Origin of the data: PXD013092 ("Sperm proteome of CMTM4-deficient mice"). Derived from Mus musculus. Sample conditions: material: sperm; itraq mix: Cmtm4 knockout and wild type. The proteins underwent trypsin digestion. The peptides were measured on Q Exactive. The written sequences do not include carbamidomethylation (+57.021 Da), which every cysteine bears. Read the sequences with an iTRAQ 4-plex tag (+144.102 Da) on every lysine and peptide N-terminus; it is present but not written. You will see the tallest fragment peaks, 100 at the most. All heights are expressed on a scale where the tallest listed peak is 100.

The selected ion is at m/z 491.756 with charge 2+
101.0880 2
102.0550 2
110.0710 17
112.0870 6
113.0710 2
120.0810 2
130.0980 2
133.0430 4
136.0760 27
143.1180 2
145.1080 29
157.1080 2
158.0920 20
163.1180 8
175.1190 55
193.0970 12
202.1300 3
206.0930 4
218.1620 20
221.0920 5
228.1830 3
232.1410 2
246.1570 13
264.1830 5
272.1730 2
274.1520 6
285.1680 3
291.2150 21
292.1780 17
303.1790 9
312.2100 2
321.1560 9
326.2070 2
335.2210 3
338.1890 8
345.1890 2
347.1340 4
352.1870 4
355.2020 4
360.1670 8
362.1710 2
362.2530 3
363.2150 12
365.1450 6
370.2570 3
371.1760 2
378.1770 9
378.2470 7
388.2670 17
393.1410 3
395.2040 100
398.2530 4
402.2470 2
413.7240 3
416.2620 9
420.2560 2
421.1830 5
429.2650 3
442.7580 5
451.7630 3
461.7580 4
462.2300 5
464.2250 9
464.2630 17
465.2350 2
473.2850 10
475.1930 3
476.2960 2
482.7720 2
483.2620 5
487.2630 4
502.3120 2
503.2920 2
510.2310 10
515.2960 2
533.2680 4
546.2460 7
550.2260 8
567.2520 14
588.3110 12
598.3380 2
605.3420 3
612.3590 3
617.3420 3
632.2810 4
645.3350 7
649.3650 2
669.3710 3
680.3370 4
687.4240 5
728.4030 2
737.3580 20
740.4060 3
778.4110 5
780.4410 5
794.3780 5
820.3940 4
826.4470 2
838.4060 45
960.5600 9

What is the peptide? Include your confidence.
- TGIGN[+0.9840]GYR - 99%

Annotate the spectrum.
112.0870 → imm. R-NH3
136.0760 → imm. Y
145.1080 → cleaved tag
157.1080 → y1-H2O
158.0920 → y1-NH3
175.1190 → y1
193.0970 → int(GY-CO)
218.1620 → a1
221.0920 → int(GY)
246.1570 → b1
285.1680 → b2-H2O
303.1790 → b2
321.1560 → y2-NH3
378.1770 → y3-NH3
388.2670 → a3
393.1410 → int(GN[+0.9840]GY)
395.2040 → y3
398.2530 → b3-H2O
416.2620 → b3
473.2850 → b4
510.2310 → y4
550.2260 → y5-NH3
567.2520 → y5
588.3110 → b5
617.3420 → a6
645.3350 → b6
680.3370 → y6
737.3580 → y7

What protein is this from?
Plasminogen (Plg, P20918), residues 105 to 112.

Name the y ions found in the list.
y1, y3, y4, y5, y6 and y7.